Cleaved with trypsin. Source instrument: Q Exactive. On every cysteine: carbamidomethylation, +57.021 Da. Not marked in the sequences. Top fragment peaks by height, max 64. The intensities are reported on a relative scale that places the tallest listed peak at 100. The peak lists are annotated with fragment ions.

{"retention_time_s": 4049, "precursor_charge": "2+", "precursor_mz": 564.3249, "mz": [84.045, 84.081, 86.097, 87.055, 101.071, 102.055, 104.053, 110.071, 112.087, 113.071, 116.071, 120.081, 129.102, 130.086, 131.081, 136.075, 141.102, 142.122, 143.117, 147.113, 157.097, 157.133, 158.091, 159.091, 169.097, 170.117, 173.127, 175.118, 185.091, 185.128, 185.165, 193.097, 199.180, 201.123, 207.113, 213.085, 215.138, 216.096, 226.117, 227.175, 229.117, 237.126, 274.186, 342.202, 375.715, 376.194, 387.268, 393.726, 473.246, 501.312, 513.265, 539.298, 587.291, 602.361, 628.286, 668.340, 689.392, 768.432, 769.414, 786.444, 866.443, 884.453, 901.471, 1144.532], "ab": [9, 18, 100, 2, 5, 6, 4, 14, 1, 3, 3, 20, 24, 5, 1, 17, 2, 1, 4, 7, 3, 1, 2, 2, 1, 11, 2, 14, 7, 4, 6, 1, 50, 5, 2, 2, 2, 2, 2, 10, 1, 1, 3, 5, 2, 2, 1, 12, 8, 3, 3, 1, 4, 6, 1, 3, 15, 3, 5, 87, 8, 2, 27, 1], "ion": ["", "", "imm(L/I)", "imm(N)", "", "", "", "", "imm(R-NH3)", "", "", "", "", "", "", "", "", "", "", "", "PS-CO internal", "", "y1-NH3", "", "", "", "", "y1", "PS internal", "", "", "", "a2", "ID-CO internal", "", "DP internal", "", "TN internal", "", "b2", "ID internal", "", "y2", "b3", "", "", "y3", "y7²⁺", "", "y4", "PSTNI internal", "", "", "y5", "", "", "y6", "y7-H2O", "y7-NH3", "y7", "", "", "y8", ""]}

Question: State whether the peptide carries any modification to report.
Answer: Negative.

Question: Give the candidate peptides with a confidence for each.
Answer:
#1 LIDPSTNIVR	99%

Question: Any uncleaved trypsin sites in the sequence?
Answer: Missed sites: 0.